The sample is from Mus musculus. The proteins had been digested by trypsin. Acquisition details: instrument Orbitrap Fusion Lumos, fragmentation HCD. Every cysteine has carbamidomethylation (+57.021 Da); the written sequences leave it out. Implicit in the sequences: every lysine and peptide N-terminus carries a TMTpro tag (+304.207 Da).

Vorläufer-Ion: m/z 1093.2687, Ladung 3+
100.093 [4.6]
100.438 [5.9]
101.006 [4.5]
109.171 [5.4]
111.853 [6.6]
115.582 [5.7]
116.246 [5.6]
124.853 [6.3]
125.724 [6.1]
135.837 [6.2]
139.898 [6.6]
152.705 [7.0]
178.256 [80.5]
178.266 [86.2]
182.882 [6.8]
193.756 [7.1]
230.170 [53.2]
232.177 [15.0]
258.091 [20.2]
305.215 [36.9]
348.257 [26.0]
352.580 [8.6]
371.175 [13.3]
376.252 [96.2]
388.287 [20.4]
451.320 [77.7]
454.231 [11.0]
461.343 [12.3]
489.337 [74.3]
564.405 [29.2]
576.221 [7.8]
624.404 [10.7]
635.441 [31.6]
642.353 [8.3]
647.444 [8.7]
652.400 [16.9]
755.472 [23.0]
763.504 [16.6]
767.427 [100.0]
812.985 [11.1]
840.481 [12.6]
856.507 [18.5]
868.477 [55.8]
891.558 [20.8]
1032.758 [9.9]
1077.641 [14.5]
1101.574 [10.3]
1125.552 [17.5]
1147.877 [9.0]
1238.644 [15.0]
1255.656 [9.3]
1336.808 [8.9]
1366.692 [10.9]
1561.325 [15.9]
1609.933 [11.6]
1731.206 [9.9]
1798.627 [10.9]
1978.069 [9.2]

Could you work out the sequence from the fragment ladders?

The precursor sits at m/z 1093.2687 with charge 3+, so the neutral mass is 3276.784 Da.

Starting from water plus a proton (19.018), the y series reads from the C-terminus:
y1 451.320: +432.302 = K(+304.21)
y2 564.405: +113.085 = L/I
y3 635.441: +71.036 = A
y4 763.504: +128.063 = Q
y5 891.558: +128.054 = Q
y6 1077.641: +186.083 = W
From the final y ion to the whole peptide (MH+): 2200.15 = a gap that this step does not resolve

b series, read from the N-terminus, starting from a proton (1.007):
b1 376.252: +375.245 = A with the terminal +304.21
b2 489.337: +113.085 = L/I
b3 652.400: +163.063 = Y
b4 767.427: +115.027 = D
b5 868.477: +101.050 = T
b7 1125.552: +257.075 = a gap, perhaps C(+57.02) + P
b8 1238.644: +113.092 = L/I
b9 1366.692: +128.048 = Q

Between the cleavages of b 1366.692 and y 1077.641, by the precursor mass: 834.47 = a gap that this step does not resolve

These singly charged ions give only part of the sequence: ALYDT<gap 257.075>LQ<gap 834.47>WQQALK. L is written for L/I.

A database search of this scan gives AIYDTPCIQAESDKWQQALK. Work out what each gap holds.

Gap 257.075 -> PC(cam) (257.083)
Gap 834.47 -> AESDK(tmtpro) (834.441)
The peptide's calculated mass is 3276.763 Da.

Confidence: 99%
Interpreted peaks: 258.091 is int. PC; 305.215 is intact tag; 348.257 is a1; 371.175 is int. PCI; 376.252 is b1; 451.320 is y1; 461.343 is a2; 489.337 is b2; 564.405 is y2; 624.404 is a3; 635.441 is y3; 652.400 is b3; 755.472 is y7++; 763.504 is y4; 767.427 is b4; 812.985 is y8++; 840.481 is a5; 856.507 is y9++; 868.477 is b5; 891.558 is y5; 1077.641 is y6; 1125.552 is b7; 1238.644 is b8; 1366.692 is b9